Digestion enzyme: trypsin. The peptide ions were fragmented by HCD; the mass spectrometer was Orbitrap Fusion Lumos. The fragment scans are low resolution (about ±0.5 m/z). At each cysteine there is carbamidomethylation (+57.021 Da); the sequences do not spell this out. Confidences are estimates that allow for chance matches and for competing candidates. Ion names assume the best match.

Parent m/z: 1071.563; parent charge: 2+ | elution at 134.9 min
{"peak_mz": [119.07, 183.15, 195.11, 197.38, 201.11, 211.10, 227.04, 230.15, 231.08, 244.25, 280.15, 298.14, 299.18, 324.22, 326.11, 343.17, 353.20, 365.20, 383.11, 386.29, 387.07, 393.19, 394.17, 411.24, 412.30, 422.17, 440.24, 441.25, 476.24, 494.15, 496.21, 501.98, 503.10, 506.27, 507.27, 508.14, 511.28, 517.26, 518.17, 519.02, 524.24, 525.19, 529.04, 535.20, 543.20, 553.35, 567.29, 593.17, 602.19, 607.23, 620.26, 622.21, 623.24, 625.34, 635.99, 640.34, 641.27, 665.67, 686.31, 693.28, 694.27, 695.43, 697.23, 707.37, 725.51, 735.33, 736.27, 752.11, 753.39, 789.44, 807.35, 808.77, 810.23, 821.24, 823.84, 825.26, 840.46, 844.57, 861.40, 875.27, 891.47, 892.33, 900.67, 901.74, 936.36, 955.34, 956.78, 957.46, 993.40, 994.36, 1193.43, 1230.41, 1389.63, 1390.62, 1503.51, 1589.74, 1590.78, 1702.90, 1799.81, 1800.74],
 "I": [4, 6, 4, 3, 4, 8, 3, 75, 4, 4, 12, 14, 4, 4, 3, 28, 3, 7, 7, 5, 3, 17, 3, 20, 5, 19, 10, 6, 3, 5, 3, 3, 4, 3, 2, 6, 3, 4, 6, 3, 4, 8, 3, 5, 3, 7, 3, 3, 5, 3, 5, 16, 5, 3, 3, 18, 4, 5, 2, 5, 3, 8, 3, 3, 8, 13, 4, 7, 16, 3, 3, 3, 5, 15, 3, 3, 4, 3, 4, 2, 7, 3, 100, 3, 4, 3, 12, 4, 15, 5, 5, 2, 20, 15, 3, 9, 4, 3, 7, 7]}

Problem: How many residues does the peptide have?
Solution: A total of 20 residues.

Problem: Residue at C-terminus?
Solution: Arginine [R].

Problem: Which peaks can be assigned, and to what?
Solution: 622.21 -> y_5; 693.28 -> y_6; 821.24 -> y_7; 936.36 -> y_8; 993.40 -> y_9; 1193.43 -> y_11; 1389.63 -> y_13; 695.43 -> y_13++; 1589.74 -> y_15; 1799.81 -> y_17; 900.67 -> y_17++; 956.78 -> y_18++; 230.15 -> b_2; 343.17 -> b_3; 440.24 -> b_4; 553.35 -> b_5; 640.34 -> b_6; 753.39 -> b_7; 517.26 -> y_4-H2O; 518.17 -> y_4-NH3; 326.11 -> b_3-NH3; 735.33 -> b_7-H2O; 525.19 -> a_5; 725.51 -> a_7; 422.17 -> y_3 or b_4-H2O; 641.27 -> b_6 isotope; 736.27 -> b_7-H2O isotope; 994.36 -> y_9 isotope; 1390.62 -> y_13 isotope; 1800.74 -> y_17 isotope

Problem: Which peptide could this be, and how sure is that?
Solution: TQIPLSLPVSLGDQASISCR [very high]

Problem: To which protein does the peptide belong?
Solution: Light chain kappa (Igk, A0A125T906), residues 24 to 43.

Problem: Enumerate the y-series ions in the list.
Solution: y5, y6, y7, y8, y9, y11, y13, y15, y17 and y18.

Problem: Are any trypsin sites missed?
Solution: No.

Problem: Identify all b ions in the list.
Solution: b2, b3, b4, b5, b6 and b7.